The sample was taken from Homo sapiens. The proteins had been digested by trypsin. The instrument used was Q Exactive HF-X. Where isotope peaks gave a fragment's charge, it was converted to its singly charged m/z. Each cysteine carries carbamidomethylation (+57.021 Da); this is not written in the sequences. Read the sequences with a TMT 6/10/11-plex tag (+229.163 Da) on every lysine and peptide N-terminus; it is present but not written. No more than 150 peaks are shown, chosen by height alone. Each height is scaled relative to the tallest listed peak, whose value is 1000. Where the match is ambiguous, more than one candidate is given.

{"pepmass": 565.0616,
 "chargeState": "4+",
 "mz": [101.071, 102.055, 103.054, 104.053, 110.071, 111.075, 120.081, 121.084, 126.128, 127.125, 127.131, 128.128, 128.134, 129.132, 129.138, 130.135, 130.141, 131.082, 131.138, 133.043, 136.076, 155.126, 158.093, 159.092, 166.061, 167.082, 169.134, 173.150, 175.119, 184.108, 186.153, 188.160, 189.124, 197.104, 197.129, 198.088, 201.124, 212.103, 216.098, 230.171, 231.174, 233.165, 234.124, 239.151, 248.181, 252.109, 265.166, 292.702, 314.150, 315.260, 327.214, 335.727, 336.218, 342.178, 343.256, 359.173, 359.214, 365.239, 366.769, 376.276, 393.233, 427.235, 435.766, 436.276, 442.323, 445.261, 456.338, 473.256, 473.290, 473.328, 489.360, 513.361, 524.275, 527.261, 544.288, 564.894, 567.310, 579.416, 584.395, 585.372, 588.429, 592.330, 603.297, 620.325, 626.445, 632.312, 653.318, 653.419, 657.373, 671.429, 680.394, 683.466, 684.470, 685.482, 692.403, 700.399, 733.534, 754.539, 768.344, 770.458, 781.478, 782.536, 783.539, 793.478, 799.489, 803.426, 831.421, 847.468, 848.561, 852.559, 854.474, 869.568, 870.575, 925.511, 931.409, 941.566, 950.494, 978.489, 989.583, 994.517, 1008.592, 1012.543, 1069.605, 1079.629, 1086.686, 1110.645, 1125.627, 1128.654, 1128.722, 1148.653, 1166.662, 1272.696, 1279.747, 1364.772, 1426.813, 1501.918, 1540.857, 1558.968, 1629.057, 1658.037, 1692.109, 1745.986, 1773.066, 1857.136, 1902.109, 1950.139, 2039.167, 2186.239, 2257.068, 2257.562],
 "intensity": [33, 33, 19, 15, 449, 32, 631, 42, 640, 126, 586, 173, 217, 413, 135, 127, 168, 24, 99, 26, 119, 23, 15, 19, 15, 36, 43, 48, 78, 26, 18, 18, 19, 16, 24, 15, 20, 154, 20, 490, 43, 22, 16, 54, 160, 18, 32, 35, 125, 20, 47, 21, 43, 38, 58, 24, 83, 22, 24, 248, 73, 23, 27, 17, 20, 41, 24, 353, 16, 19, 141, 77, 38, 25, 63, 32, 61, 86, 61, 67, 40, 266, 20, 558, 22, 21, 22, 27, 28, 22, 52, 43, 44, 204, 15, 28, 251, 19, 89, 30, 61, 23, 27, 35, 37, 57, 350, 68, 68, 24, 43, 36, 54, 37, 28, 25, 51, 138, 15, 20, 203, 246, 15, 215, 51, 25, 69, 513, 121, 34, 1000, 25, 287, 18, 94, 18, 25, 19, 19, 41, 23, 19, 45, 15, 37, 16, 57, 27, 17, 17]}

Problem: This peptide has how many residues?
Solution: 13 residues.

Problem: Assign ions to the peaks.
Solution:
376.276 → y1
733.534 → y2
848.561 → y3
1008.592 → y4
1079.629 → y5
1166.662 → y6
1279.747 → y7
1426.813 → y8
1540.857 → y9
359.214 → b1
473.256 → b2
620.325 → b3
831.421 → b5
978.489 → b6
1148.653 → y6-H2O
603.297 → b3-NH3
445.261 → a2
592.330 → a3
803.426 → a5
950.494 → a6
184.108 → internal-PN-CO
201.124 → internal-LS
212.103 → internal-PN
359.173 → internal-NFP
473.290 → internal-DK
102.055 → imm(E)
120.081 → imm(F)
133.043 → imm(C(cam))
230.171 → whole tag
126.128 → reporter ion
127.125 → reporter ion
127.131 → reporter ion
128.128 → reporter ion
128.134 → reporter ion
129.132 → reporter ion
129.138 → reporter ion
130.135 → reporter ion
130.141 → reporter ion
131.138 → reporter ion
121.084 → imm(F) iso1
231.174 → whole tag iso1

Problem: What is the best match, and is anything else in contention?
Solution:
* ENFPNFLSACDKK (confidence 0.99)